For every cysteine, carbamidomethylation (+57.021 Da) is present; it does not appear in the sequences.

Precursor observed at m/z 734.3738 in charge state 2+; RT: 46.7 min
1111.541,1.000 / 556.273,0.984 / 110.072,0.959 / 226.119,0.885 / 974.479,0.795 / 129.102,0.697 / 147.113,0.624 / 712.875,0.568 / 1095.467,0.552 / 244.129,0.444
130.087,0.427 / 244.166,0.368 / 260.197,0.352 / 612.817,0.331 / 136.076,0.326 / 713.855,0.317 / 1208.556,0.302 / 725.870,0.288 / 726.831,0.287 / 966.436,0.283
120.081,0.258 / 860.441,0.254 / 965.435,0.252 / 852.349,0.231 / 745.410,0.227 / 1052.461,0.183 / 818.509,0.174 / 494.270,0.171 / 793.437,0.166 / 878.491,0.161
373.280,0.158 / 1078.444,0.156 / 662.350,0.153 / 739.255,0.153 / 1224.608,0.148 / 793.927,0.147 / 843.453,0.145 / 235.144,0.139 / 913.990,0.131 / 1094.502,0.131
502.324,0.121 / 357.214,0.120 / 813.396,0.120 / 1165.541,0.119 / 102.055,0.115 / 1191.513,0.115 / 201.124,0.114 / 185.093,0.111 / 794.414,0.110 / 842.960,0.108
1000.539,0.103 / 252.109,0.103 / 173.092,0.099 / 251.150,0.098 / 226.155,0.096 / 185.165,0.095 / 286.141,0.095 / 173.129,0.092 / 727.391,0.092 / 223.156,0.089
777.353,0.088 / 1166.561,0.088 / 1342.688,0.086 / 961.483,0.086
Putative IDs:
* [+43.0058]-TVIHNDNEELIK [0.99]
Calculated monoisotopic mass: 1466.7365 Da
Matched intensity: 64%
Backbone bonds with an ion: 10 of 11
Observed mass: 1466.733 Da
Peak labels:
y9+	1111.541
y9++	556.273
Imm-H	110.072
b2-H2O+	226.119
y8+	974.479
y1-H2O+	129.102
y1+	147.113
b9+	1095.467
b2+	244.129
y1-NH3+	130.087
y2+	260.197
y10++	612.817
b10+	1208.556
prec-NH3++	725.870
b8+	966.436
y7+	860.441
y6+	745.410
b4+	494.270
y3+	373.280
b9-NH3+	1078.444
y11++	662.350
y4+	502.324
b3+	357.214
Imm-E	102.055
internal HN	252.109
internal IH	251.150
internal IH-CO	223.156

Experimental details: The specimen is from Homo sapiens. The sample: strain: U2OS; treatment: hydroxyurea; time: 24 h; extract: His10-SUMO-2 conjugate purification (denaturing). Digestion was done with trypsin. Frag. method: HCD.